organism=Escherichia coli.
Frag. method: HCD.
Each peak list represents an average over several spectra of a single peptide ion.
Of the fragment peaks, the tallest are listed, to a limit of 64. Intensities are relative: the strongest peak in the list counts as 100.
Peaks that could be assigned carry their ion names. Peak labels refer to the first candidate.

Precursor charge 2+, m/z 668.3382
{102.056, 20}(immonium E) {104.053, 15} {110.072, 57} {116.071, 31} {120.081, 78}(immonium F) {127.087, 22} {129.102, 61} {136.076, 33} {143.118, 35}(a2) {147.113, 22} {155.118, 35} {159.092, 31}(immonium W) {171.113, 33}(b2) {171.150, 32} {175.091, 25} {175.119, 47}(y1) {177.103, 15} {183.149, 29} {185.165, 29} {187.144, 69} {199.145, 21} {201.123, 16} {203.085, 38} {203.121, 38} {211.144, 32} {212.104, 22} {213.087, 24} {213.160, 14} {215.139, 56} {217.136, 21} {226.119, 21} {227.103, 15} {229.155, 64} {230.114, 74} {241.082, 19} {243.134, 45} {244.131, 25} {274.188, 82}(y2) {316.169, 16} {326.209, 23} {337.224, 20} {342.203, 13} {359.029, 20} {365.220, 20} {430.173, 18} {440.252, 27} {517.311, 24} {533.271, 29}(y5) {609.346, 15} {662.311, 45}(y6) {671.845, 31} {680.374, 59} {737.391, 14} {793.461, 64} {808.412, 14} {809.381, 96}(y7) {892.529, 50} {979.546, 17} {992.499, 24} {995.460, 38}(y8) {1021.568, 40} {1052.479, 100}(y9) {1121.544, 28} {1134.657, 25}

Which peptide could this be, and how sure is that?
{"GLIGWFESGDVR": "firm"}